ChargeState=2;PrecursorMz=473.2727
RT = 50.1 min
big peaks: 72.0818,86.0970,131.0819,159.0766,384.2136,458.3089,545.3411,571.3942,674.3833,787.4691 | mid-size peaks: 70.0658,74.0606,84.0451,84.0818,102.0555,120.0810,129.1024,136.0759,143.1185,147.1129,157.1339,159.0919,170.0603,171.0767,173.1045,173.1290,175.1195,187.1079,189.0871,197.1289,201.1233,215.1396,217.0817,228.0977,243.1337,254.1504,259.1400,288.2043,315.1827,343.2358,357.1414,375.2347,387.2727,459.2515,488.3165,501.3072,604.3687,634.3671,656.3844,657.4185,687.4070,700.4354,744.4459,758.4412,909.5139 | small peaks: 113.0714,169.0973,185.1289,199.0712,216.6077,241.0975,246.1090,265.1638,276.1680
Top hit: SASEIAVIR (0.99)
PTMs: none | Molecular formula: C40H72N12O14 | Monoisotopic mass: 944.5291 Da | Mass error: +1.9 ppm | Explained intensity: 48% | Bond coverage: 7 of 8 | Residues the ladder does not order: S1-A2
What each peak is:
ion	m/z
imm V	72.08
imm E-H2O	84.05
imm L/I	86.10
imm E	102.06
a2	131.08
int. IA-CO	157.13
b2	159.08
y1	175.12
int. IA	185.13
int. SE-CO	189.09
int. SE-H2O	199.07
int. EI-CO	215.14
int. SE	217.08
b3-H2O	228.10
int. EI	243.13
b3	246.11
y2	288.20
b4-H2O	357.14
y3	387.27
y4	458.31
y5	571.39
y6	700.44
y7	787.47

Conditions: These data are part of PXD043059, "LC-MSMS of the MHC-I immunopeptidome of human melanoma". Sampled organism(s): Homo sapiens. Sample details: extract: MHC class I immunoprecipitated peptides. Protease: none. The mass spectrometer was orbitrap.